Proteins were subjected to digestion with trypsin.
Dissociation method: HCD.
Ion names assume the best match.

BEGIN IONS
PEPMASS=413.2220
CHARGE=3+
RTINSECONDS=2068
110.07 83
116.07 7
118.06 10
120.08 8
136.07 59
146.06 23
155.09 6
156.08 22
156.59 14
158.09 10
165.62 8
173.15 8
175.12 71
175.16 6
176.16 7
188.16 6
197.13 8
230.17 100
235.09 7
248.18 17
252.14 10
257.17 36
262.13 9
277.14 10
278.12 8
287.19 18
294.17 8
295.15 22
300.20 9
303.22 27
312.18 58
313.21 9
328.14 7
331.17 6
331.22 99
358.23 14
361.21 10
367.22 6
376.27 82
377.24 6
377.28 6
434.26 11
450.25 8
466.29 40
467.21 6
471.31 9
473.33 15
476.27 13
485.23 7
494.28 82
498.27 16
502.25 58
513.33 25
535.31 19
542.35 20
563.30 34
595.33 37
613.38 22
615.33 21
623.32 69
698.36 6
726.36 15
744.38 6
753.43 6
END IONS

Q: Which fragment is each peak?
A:
  175.12 y_1+ +R
  312.18 y_2+ +H
  156.59 y_2++
  502.25 y_3+ +W(kyn)
  615.33 y_4+ +I
  744.38 y_5+ +E
  331.22 b_1+ +(tmt)-T
  494.28 b_2+ +Y
  623.32 b_3+ +E
  158.09 y_1-NH3+
  294.17 y_2-H2O+
  295.15 y_2-NH3+
  726.36 y_5-H2O+
  476.27 b_2-H2O+
  303.22 a_1+
  466.29 a_2+
  595.33 a_3+
  328.14 int W(kyn)H
  110.07 H immonium
  136.07 Y immonium
  230.17 cleaved tag

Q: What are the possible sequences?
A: (tmt)-TYEIW(kyn)HR (prob. 0.90)

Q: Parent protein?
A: Chromodomain-helicase-DNA-binding protein 4 (CHD4, Q14839, Homo sapiens), residues 1725 to 1731 (shared; other genes: 1).

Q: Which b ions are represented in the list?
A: b1, b2 and b3.

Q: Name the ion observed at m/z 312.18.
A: At m/z 312.18: y_2+, corresponding to the last 2 residues (HR), charge 1+.

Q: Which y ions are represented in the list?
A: y1, y2, y3, y4 and y5.